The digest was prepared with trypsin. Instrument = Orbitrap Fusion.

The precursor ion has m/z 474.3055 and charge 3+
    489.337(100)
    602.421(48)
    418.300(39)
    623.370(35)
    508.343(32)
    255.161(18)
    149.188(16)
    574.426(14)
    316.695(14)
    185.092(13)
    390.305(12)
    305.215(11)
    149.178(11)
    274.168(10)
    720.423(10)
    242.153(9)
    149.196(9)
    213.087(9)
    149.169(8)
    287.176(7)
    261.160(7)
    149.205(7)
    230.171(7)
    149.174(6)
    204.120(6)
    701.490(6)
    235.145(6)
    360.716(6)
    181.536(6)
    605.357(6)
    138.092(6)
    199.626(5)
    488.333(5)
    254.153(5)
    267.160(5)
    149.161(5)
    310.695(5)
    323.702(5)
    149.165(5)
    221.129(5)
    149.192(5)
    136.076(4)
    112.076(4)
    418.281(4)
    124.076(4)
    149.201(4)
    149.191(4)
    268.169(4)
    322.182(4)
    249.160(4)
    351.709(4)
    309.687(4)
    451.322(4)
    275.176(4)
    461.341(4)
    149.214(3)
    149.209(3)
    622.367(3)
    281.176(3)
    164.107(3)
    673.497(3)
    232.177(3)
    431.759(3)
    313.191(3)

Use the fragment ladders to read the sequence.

A neutral mass of 1419.895 Da follows from the precursor at m/z 474.3055 with charge 3+.

y ions, from the C-terminus, starting at water plus a proton (19.018):
y1 451.322: +432.304 = K(+304.21)
y2 508.343: +57.021 = G
y3 623.370: +115.027 = D
y4 720.423: +97.053 = P
Intact peptide (MH+) less the final y ion: 700.48 = a gap of unknown composition

b ions read from the N-terminal end; the starting point is a proton (1.007):
b1 418.300: +417.293 = L/I with the terminal +304.21
b2 489.337: +71.037 = A
b3 602.421: +113.084 = L/I
b4 701.490: +99.069 = V

The peptide matched here is (+304.21)-IAIVPDGK(+304.21); its mass is calculated as 1419.895 Da. Note that the steps do not separate L from I.

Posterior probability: 0.99
Ions assigned: 489.337 [b2] | 602.421 [b3] | 418.300 [b1] | 623.370 [y3] | 508.343 [y2] | 574.426 [a3] | 185.092 [internal PD-CO] | 390.305 [a1] | 305.215 [intact tag] | 720.423 [y4] | 213.087 [internal PD] | 701.490 [b4] | 360.716 [y4++] | 605.357 [y3-H2O] | 351.709 [y4-H2O++] | 451.322 [y1] | 461.341 [a2] | 673.497 [a4]